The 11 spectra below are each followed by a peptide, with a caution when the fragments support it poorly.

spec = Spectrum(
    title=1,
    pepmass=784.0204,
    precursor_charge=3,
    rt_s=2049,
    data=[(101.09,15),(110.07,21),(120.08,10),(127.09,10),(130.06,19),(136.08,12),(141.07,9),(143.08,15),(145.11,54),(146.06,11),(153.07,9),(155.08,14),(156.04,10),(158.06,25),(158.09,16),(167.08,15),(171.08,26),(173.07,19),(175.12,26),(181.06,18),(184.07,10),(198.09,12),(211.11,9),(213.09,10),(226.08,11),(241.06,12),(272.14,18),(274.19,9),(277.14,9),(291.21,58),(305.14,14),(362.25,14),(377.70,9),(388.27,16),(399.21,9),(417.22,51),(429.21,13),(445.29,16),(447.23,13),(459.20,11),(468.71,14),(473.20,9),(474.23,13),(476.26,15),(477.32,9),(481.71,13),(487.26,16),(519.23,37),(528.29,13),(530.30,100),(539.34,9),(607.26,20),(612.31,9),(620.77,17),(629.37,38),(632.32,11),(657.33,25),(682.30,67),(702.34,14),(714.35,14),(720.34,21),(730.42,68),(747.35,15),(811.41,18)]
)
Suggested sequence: (+144.10)-C(+57.02)VDIDEC(+57.02)TQVQHLC(+57.02)SQGR with an M+1 precursor (95%)
Modified residues: an iTRAQ 4-plex tag on the N-terminus, carbamidomethylation on C1, carbamidomethylation on C7 and carbamidomethylation on C14
Intensity explained: 20%
Organism: Homo sapiens
Residues whose order the peaks leave open: V2-D3, E6-H12, S15-G17
Ion assignments: 145.11 tag ion; 519.23 b(3); 175.12 y(1); 720.34 y(6); 110.07 imm(H); 607.26 y(5); 158.09 y(1)-NH3; 747.35 b(5); 305.14 b(1); 447.23 y(4); 632.32 b(4); 277.14 a(1)

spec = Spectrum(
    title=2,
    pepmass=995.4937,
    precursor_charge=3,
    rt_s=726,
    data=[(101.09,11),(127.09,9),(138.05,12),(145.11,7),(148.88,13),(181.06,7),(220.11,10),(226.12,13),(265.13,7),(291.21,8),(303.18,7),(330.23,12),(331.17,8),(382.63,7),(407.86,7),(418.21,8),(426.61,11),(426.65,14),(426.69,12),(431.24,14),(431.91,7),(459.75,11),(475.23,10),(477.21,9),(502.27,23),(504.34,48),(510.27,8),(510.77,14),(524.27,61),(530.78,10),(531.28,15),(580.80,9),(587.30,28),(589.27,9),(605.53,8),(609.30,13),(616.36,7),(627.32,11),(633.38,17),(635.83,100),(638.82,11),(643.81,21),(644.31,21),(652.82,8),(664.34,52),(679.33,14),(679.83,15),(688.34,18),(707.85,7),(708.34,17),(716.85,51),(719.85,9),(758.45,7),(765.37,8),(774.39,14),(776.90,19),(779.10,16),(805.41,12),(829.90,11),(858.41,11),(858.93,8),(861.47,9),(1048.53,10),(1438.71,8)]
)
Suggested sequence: (+144.10)-GESGNK(+144.10)GEP(+15.99)GSAGPQGPP(+15.99)GPSGEEGK(+144.10)R (70%)
Ion assignments: 635.83 y(11)++; 524.27 b(8)++; 664.34 y(12)++; 716.85 b(13)++; 504.34 y(3); 587.30 y(10)++; 502.27 y(8)++; 644.31 b(11)-H2O++ isotope; 643.81 b(11)-H2O++; 776.90 y(14)++; 688.34 b(12)++; 708.34 b(13)-NH3++; 633.38 y(4); 679.83 b(12)-NH3++; 679.33 b(12)-H2O++; 431.24 b(6)++; 609.30 b(10)++; 226.12 internal PQ; 330.23 internal K(+144.10)G; 805.41 y(15)++; 459.75 b(7)++; 627.32 y(11)-NH3++; 530.78 y(9)++; 475.23 b(4); 580.80 b(9)++; 589.27 b(5); 719.85 y(13)-NH3++; 861.47 b(6); 765.37 b(14)++; 331.17 b(2); 418.21 b(3); 1438.71 y(13)-NH3; 652.82 b(11)++; 707.85 b(13)-H2O++; 303.18 a(2); 145.11 tag ion; 616.36 y(4)-NH3

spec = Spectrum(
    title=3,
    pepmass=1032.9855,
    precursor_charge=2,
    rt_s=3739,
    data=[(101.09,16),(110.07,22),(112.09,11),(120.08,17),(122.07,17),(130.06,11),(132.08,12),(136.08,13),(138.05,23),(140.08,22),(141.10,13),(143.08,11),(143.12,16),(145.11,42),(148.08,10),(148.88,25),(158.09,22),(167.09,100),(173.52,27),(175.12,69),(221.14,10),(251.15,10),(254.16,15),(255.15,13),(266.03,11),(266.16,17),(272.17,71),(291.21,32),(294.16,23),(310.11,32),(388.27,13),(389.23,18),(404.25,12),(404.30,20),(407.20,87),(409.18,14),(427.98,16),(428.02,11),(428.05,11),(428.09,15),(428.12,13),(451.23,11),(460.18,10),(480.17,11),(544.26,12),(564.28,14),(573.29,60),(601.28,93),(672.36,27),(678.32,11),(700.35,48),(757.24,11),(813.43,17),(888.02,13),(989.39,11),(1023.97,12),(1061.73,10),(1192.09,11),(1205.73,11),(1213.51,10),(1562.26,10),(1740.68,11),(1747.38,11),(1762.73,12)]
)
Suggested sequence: (+144.10)-FDH(+57.02)VITNMNNNYEPR (75%)
Ion assignments: 601.28 b(3); 407.20 b(2); 272.17 y(2); 175.12 y(1); 573.29 a(3); 700.35 b(4); 145.11 tag ion; 310.11 internal DH(+57.02); 672.36 a(4); 294.16 internal H(+57.02)V; 158.09 y(1)-NH3; 110.07 imm(H); 813.43 b(5); 120.08 imm(F); 266.16 internal H(+57.02)V-CO; 254.16 y(2)-H2O; 564.28 y(4); 409.18 internal DH(+57.02)V; 255.15 y(2)-NH3; 136.08 imm(Y); 1023.97 precursor-H2O++; 112.09 imm(R-NH3); 678.32 y(5)

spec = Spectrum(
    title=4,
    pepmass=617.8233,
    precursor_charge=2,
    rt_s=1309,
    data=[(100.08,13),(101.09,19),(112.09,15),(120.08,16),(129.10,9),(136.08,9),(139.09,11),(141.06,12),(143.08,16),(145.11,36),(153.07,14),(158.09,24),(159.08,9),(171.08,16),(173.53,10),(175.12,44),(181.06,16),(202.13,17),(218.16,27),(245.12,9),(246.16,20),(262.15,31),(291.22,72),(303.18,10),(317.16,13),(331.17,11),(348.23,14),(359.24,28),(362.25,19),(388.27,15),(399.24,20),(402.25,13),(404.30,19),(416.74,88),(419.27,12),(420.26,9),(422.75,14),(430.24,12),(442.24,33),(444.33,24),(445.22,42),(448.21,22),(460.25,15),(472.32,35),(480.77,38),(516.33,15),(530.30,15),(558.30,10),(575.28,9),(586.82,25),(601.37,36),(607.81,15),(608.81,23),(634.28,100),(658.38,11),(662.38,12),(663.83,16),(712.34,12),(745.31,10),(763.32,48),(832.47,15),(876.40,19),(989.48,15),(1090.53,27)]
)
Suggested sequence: (+144.10)-TLLEGEE(+57.02)SR (70%); alternatively (+144.10)-TLLEGE(+57.02)ESR (5%)
Ion assignments (first sequence): 634.28 y(5); 763.32 y(6); 175.12 y(1); 145.11 tag ion; 601.37 b(4); 472.32 b(3); 262.15 y(2); 359.24 b(2); 218.16 a(1); 158.09 y(1)-NH3; 444.33 a(3); 608.81 precursor-H2O++; 448.21 y(3); 246.16 b(1); 876.40 y(7); 989.48 y(8); 112.09 imm(R-NH3); 658.38 b(5); 745.31 y(6)-H2O; 245.12 y(2)-NH3

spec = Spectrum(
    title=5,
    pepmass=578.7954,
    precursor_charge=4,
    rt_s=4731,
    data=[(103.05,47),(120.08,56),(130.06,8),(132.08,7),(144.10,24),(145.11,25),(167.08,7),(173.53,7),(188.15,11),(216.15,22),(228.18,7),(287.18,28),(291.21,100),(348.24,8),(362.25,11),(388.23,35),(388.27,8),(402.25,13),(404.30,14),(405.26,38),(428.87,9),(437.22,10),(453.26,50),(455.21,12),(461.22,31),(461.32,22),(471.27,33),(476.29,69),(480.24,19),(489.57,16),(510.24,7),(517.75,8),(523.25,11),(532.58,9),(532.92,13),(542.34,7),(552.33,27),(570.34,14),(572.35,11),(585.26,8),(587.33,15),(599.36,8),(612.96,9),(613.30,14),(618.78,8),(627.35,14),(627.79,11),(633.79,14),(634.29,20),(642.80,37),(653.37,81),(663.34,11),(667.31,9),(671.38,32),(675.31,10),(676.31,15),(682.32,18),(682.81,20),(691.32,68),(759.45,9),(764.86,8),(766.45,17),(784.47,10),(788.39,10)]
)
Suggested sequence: (+144.10)-AAPSVTLFPPSSEELQANK(+144.10) and a calcium ion in place of two protons (+37.947 Da), position not fixed by the fragments (90%)
Ion assignments: 291.21 y(1); 653.37 b(6)-H2O; 476.29 y(3); 691.32 y(11)++; 120.08 imm(F); 453.26 b(4)-H2O; 405.26 y(2); 642.80 y(10)++; 388.23 y(2)-NH3; 471.27 b(4); 671.38 b(6); 287.18 b(2); 552.33 b(5)-H2O; 145.11 tag ion; 216.15 b(1); 634.29 y(10)-NH3++; 682.81 y(11)-NH3++; 682.32 y(11)-H2O++; 766.45 b(7)-H2O; 587.33 y(4)-NH3; 570.34 b(5); 633.79 y(10)-H2O++; 188.15 a(1); 784.47 b(7); 764.86 y(12)++; 585.26 y(9)-H2O++; 542.34 a(5)

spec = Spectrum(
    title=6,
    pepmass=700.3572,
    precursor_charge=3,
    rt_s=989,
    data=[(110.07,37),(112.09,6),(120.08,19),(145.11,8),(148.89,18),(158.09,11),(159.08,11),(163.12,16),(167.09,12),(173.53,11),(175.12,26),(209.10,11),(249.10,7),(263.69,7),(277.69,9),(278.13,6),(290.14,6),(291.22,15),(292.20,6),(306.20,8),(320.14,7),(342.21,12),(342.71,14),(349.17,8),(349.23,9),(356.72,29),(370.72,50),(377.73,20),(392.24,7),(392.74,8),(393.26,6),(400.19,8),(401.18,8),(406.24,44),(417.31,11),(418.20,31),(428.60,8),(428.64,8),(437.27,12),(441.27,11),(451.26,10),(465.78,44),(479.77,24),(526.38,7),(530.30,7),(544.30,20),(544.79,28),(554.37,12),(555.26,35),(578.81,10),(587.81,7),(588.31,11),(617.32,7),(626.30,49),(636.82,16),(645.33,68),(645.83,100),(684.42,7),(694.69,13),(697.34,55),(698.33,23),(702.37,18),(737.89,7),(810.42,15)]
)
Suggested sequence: (+144.10)-K(+144.10)HE(+57.02)AFESDLAAHQDR (50%); alternatively (+144.10)-K(+144.10)H(+57.02)EAFESDLAAHQDR (20%)
Ion assignments (first sequence): 645.83 b(8)++ isotope; 645.33 b(8)++; 697.34 y(6); 370.72 b(3)++; 626.30 y(5); 406.24 b(4)++; 110.07 imm(H); 555.26 y(4); 418.20 y(3); 175.12 y(1); 479.77 b(5)++; 544.30 b(6)++; 120.08 imm(F); 810.42 y(7); 694.69 precursor-NH3+++; 554.37 b(2); 209.10 internal AH; 158.09 y(1)-NH3; 417.31 b(1); 578.81 b(7)-H2O++; 277.69 b(2)++; 349.17 y(6)++; 401.18 y(3)-NH3; 400.19 y(3)-H2O; 587.81 b(7)++; 526.38 a(2); 290.14 y(2); 112.09 imm(R-NH3); 278.13 y(4)++

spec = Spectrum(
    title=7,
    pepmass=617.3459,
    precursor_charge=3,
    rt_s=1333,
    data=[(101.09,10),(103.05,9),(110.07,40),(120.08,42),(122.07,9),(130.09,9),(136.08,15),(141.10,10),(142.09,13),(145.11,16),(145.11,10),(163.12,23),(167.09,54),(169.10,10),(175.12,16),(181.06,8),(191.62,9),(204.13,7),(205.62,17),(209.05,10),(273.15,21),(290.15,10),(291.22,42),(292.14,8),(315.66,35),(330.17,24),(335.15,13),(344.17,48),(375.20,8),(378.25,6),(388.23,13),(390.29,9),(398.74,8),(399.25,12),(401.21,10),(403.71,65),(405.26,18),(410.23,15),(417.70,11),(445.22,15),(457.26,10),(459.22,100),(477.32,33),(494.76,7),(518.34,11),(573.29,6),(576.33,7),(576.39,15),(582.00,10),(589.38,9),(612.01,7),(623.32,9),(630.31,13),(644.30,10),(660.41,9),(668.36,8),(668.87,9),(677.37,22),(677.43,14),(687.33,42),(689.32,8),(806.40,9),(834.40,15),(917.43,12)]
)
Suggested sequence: (+144.10)-IIPHH(+57.02)NYNAAINK(+144.10) (35%)
Ion assignments: 291.22 y(1); 110.07 imm(H); 405.26 y(2); 145.11 tag ion; 136.08 imm(Y); 388.23 y(2)-NH3; 518.34 y(3); 457.26 b(6)++; 660.41 y(5); 589.38 y(4); 623.32 y(9)++

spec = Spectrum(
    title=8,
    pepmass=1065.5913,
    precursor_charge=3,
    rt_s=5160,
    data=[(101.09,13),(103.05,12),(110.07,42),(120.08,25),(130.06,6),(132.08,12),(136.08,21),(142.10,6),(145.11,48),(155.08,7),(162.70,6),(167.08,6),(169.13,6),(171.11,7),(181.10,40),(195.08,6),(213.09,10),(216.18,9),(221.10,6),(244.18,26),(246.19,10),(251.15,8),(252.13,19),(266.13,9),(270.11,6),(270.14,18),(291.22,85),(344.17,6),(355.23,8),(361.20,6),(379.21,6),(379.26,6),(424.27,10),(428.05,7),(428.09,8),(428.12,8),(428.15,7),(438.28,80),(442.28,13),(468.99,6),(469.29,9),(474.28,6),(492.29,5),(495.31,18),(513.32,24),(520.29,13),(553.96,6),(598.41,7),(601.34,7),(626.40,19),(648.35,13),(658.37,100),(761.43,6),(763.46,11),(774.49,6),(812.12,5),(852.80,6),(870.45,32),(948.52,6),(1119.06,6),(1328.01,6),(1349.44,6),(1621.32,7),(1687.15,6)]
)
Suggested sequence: (+144.10)-VPTAIHQLYLDSNK(+144.10)IETIPN(+0.98)GYFK(+144.10) (90%)
Modified residues: an iTRAQ 4-plex tag on the N-terminus, an iTRAQ 4-plex tag on K14, deamidation on N20 and an iTRAQ 4-plex tag on K24
Intensity explained: 71%
Organism: Homo sapiens
Residues whose order the peaks leave open: P2-T3, Q7-I18, P19-N20
Ion assignments: 658.37 y(4); 291.22 y(1); 438.28 y(2); 145.11 tag ion; 110.07 imm(H); 870.45 y(6); 244.18 b(1); 120.08 imm(F); 513.32 b(4); 136.08 imm(Y); 626.40 b(5); 252.13 internal PTA-H2O; 270.14 internal PTA; 495.31 b(4)-H2O; 520.29 internal PTAIH; 648.35 internal PTAIHQ; 442.28 b(3); 763.46 b(6); 424.27 b(3)-H2O; 213.09 internal PN(+0.98); 216.18 a(1); 266.13 internal HQ; 251.15 internal IH; 601.34 y(3); 379.21 internal IHQ; 474.28 internal SNK(+144.10); 270.11 internal PN(+0.98)G; 492.29 internal IHQL

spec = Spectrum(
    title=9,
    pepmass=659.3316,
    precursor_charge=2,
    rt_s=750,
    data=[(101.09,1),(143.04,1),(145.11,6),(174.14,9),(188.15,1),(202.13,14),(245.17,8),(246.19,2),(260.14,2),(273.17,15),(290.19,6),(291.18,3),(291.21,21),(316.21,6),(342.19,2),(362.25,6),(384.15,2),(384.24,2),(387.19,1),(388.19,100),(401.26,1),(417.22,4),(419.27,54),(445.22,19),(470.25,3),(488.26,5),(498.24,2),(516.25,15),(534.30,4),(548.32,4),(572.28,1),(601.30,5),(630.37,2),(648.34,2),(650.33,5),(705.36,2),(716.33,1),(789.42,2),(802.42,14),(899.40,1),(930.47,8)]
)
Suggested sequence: (+144.10)-GAN(+0.98)GAPGNDGAK(+144.10) (99%)
Modified residues: an iTRAQ 4-plex tag on the N-terminus, deamidation on N3 and an iTRAQ 4-plex tag on K12
Intensity explained: 87%
Organism: Homo sapiens
Residues whose order the peaks leave open: none
Ion assignments: 388.19 b(3); 419.27 y(3); 291.21 y(1); 445.22 b(4); 516.25 b(5); 273.17 b(2); 802.42 y(7); 202.13 b(1); 174.14 a(1); 930.47 y(9); 245.17 a(2); 145.11 tag ion; 362.25 y(2); 488.26 a(5); 650.33 precursor-H2O++; 534.30 y(4); 417.22 a(4); 384.15 internal PGND; 498.24 b(5)-H2O; 648.34 y(5); 705.36 y(6); 401.26 y(3)-H2O; 899.40 b(9)

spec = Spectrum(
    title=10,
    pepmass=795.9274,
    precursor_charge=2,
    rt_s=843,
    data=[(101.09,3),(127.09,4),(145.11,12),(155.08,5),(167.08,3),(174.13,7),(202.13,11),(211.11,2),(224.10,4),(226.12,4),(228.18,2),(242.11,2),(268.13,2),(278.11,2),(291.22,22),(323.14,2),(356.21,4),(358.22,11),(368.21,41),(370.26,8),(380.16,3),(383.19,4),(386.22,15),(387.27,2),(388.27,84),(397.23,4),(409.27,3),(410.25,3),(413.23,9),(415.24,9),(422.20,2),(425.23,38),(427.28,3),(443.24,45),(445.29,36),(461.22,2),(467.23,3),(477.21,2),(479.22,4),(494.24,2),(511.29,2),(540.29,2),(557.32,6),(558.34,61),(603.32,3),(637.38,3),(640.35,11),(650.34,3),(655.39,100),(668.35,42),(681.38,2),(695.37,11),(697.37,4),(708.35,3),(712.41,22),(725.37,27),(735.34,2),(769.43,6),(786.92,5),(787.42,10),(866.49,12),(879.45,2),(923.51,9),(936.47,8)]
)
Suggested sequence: (+144.10)-GPSGPQGPGGPP(+15.99)GPK(+144.10) (75%)
Ion assignments: 655.39 y(5); 388.27 y(2); 558.34 y(4); 443.24 b(4); 668.35 b(6); 368.21 b(3)-H2O; 425.23 b(4)-H2O; 445.29 y(3); 725.37 b(7); 291.22 y(1); 712.41 y(6); 386.22 b(3); 145.11 tag ion; 866.49 y(8); 202.13 b(1); 695.37 y(14)++; 640.35 a(6); 358.22 a(3); 787.42 precursor-NH3++; 923.51 y(9); 415.24 a(4); 370.26 y(2)-H2O; 936.47 b(10); 174.13 a(1); 769.43 y(7); 155.08 internal GP; 786.92 precursor-H2O++; 697.37 a(7); 224.10 internal PSG-H2O; 226.12 internal PQ; 479.22 internal PGGPP(+15.99)G; 127.09 internal GP-CO; 650.34 b(6)-H2O; 603.32 y(12)++; 427.28 y(3)-H2O; 467.23 internal PSGPQ; 708.35 b(7)-NH3; 540.29 b(5); 242.11 internal PSG; 879.45 b(9); 494.24 internal PQGPGG; 268.13 internal GPP(+15.99); 211.11 internal PP(+15.99); 422.20 internal PGGPP(+15.99)

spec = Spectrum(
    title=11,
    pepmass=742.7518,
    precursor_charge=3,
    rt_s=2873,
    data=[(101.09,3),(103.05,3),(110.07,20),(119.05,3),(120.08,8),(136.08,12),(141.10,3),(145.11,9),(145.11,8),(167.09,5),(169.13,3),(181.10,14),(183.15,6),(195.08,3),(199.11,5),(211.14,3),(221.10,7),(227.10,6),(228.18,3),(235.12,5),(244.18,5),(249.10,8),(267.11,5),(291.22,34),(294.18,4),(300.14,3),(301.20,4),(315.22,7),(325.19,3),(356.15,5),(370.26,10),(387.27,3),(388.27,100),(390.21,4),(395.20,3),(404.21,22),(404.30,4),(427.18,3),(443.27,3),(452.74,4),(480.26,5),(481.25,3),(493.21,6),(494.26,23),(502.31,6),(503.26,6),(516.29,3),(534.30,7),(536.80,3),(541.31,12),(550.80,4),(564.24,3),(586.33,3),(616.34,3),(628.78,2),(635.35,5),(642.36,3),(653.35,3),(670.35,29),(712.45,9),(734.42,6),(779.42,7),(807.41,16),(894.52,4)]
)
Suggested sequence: (+144.10)-VAPEEHPTLLTE(-18.01)APLNPK(+144.10) (75%); alternatively (+144.10)-VAPEEHPT(-18.01)LLTEAPLNPK(+144.10) (10%)
Ion assignments (first sequence): 388.27 y(2); 291.22 y(1); 670.35 b(5); 494.26 b(8)-H2O++; 404.21 b(6)++; 110.07 imm(H); 807.41 b(6); 181.10 internal PT-H2O; 541.31 b(4); 370.26 y(2)-H2O; 712.45 y(5); 249.10 internal EH-H2O; 315.22 b(2); 779.42 a(6); 502.31 y(3); 183.15 internal PL-CO; 493.21 internal PEEH; 503.26 b(8)++; 227.10 internal PE; 244.18 b(1); 356.15 internal PEE; 267.11 internal EH; 235.12 internal HP; 199.11 internal PT; 894.52 y(7); 550.80 b(9)-H2O++; 452.74 b(7)++; 642.36 a(5); 616.34 b(10)++; 427.18 internal APEE; 325.19 internal PLN; 395.20 b(6)-H2O++; 211.14 internal PL

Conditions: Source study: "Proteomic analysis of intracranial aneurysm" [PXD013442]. The sample was prepared from Homo sapiens. Digestion protease: trypsin. The spectra come from LTQ Orbitrap, and fragmentation was by HCD.